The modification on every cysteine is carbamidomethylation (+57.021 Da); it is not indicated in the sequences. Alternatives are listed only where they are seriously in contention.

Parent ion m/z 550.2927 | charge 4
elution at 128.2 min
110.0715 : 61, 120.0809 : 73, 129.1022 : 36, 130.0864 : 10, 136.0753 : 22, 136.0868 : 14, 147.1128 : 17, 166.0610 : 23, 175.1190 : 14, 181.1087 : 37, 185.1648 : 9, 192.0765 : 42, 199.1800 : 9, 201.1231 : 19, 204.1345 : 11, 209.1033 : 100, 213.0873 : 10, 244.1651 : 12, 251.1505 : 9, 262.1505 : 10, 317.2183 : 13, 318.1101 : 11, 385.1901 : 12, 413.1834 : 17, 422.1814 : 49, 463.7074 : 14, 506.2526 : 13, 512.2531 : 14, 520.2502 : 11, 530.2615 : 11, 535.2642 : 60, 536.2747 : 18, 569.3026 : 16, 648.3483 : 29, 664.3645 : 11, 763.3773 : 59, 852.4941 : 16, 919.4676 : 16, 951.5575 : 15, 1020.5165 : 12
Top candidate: AHPDKDWFHLVGLLHDLGK
Conf.: 90%
Monoisotopic mass: 2197.1433 Da | Precursor mass error: -0.7 ppm | Backbone bonds with an ion: 7 of 18 | Protein match: Inositol oxygenase (Miox, Q9QXN5) | Protein's organism: Mus musculus | Measured neutral mass: 2197.142 Da | Stretches of unproven order: A1-H2, P3-L10, G12-L14, H15-D16
Peaks accounted for: 110.0715 imm(H) | 120.0809 imm(F) | 129.1022 y1-H2O | 130.0864 y1-NH3 | 147.1128 y1 | 181.1087 a2 | 204.1345 y2 | 209.1033 b2 | 213.0873 internal-PD | 251.1505 internal-HL | 317.2183 y3 | 569.3026 y5 | 852.4941 y8 | 951.5575 y9

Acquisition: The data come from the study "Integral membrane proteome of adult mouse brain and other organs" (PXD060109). Species sampled: Mus musculus. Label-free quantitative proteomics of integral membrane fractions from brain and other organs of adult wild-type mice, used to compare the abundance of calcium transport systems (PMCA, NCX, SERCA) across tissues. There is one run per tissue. Enzyme used for proteolysis: trypsin.